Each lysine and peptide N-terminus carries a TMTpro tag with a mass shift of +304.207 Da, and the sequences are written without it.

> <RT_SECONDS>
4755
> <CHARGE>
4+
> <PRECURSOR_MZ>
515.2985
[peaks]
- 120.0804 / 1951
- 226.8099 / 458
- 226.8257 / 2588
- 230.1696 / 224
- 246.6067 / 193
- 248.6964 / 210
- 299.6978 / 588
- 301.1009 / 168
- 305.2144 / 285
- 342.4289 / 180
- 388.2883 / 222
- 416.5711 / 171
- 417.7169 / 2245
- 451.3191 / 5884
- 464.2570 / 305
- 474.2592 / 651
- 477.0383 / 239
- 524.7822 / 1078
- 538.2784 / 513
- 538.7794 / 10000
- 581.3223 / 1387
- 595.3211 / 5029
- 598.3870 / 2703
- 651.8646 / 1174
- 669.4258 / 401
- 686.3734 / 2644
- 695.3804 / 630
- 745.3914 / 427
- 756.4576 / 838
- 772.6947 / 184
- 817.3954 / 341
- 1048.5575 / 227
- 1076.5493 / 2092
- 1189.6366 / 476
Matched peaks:
b6^2 538.7794
y1 451.3191
b7^2 595.3211
y2 598.3870
b9-H2O^2 686.3734
b4^2 417.7169
b6 1076.5493
immonium F 120.0804
b8^2 651.8646
y4 756.4576
b5^2 474.2592
b9^2 695.3804
y2^2 299.6978
b7 1189.6366
y3 669.4258
b4-NH3 817.3954
intact tag 305.2144
a6 1048.5575
Best candidate: REEDLEIISAFK
Est. probability: 0.99
Molecular formula: C80[13C]14H154N18[15N]4O28
Mass error: -0.2 ppm
Explained intensity: 82%
Bonds covered: 8 of 11
Protein match: GTPase Der (engA, Q6MLR3)
Taxon: Bdellovibrio bacteriovorus
Measured neutral mass: 2057.165 Da
Order not shown by the fragments: R1-D4

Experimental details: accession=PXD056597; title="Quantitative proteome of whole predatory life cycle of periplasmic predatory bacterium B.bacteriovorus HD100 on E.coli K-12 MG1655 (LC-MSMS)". The sample under study is from Bdellovibrio bacteriovorus HD100. Recorded for this sample: strain: HD100 and K-12 MG1655; material: cell pellet; genotype: wild type; medium: Ca/HEPES buffer. Proteolysis was carried out with trypsin. The measurements were made on Orbitrap Fusion Lumos.